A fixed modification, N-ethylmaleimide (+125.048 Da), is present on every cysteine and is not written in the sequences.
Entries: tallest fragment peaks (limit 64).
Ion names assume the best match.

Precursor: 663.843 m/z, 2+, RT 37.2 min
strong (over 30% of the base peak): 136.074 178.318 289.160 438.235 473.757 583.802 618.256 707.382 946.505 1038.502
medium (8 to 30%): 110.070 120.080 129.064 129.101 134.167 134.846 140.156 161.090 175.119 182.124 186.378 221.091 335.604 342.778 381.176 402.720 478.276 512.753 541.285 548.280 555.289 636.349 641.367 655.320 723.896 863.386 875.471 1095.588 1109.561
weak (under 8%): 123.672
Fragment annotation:
- Imm-H, 110.07
- internal GA, 129.06
- Imm-Y, 136.07
- y(2), 161.09
- internal YG, 221.09
- y(4), 381.18
- b(9)^2, 402.72
- b(10)^2, 438.24
- b(11)^2, 473.76
- b(5), 478.28
- b(12)^2, 555.29
- b(13)^2, 583.80
- b(7), 636.35
- b(8), 707.38
- b(10), 875.47
- b(11), 946.51
- b(12), 1109.56
Proposed peptide: LAHGVSAAPAAYGAA - 99%
PTMs: none | Calculated mass: 1325.6728 Da | Explained intensity: 49% | Cleavages seen: 8 of 14 | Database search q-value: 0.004 | Source protein: BY PROTMAP: gi|647402411|emb|CDR48665.1| RHTO0S19e01970g1_1 [Rhodosporidium toruloides] (FGENESH: predicted gene_13.231, A0A0K3CQ03) | Position in protein: 1034-1048 | Cleavage: one end was not made by the enzyme | Stretches of unproven order: L1-V5, S6-A7

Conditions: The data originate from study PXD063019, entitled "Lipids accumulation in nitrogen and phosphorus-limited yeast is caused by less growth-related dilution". The study covers Yarrowia lipolytica and Rhodotorula toruloides. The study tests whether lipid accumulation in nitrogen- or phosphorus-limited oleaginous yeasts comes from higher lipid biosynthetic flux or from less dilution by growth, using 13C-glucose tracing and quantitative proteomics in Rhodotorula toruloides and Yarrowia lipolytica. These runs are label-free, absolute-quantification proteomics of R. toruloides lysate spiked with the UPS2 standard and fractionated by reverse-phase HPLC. Conditions of this sample: strain: IFO0880; material: cells; method: label-free data-dependent acquisition, Orbitrap Fusion Lumos. Enzyme used for proteolysis: trypsin. The peptide ions were fragmented by HCD.